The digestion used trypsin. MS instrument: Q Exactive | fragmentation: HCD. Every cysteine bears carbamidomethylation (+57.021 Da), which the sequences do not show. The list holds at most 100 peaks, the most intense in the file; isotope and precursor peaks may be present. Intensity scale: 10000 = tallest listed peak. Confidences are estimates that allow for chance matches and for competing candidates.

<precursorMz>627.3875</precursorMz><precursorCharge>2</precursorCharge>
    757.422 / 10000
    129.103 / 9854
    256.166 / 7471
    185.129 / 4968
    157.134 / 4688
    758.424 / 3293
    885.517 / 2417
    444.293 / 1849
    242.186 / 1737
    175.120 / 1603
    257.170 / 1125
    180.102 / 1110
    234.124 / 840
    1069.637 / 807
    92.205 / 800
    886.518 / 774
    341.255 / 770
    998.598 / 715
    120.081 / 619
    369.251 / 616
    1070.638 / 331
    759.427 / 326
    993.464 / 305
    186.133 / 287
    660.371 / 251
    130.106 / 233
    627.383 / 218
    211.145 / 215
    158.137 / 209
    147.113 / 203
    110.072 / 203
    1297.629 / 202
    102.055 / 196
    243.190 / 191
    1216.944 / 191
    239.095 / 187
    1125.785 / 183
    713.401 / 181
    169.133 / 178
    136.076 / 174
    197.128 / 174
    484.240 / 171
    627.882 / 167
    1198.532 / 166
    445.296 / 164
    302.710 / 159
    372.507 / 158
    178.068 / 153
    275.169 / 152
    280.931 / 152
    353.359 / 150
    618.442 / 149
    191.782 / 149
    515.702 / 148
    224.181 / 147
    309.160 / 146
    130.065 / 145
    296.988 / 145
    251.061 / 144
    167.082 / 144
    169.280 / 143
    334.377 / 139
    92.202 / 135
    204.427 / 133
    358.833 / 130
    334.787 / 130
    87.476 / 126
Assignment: AIALKPTDGIVR
Certainty: 99%
Modifications: none
Formula: C56H100N16O16
Mass error: +8.1 ppm
Intensity explained: 70%
Cleavages seen: 7 of 11
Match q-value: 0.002
Matched peaks: y1 175.120, y4 444.293, y6 660.371, y7 757.422, y8 885.517, y9 998.598, y10 1069.637, b2 185.129, b3 256.166, b4 369.251, a2 157.134, a4 341.255, prec++ 627.383, int LK 242.186, int PTDGI 484.240, a2 13C 158.137, b2 13C 186.133, int LK 13C 243.190, b3 13C 257.170, y4 13C 445.296, prec++ 13C 627.882, y7 13C 758.424, y7 13C2 759.427, y8 13C 886.518, y10 13C 1070.638